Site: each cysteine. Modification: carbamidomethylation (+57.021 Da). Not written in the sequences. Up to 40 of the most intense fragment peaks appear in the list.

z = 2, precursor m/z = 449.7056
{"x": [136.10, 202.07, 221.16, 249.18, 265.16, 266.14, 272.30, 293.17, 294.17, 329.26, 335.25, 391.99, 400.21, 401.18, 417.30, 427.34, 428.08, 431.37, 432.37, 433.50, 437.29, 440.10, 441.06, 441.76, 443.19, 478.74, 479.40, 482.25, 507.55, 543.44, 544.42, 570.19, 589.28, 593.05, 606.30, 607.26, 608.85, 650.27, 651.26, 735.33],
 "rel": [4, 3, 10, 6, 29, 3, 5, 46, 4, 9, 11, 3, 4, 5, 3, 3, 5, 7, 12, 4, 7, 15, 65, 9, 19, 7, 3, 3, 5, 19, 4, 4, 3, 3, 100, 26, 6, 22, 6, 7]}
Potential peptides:
1. YEYNGPR (prob. 99%)
Molecular formula: C40H55N11O13; Precursor mass error: -1.6 ppm; Share of listed intensity explained: 61%; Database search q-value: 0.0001; Measured neutral mass: 897.397 Da; Residues whose order the peaks leave open: P6-R7
Ion assignments:
| m/z | ion |
|---|---|
| 265.16 | a2 |
| 272.30 | y2 |
| 293.17 | b2 |
| 329.26 | y3 |
| 441.06 | parent-H2O²⁺ |
| 443.19 | y4 |
| 570.19 | b4 |
| 589.28 | y5-NH3 |
| 606.30 | y5 |
| 607.26 | y5 isotope |
| 735.33 | y6 |

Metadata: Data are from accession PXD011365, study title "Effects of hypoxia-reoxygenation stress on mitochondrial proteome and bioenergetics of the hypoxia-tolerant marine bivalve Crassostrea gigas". The sample was obtained from Magallana gigas. Conditions of this sample: material: gill mitochondria; extract: phosphoprotein-enriched mitochondrial proteins. The peptides result from digestion with trypsin. Fragment masses are of low resolution, good to about 0.5 m/z.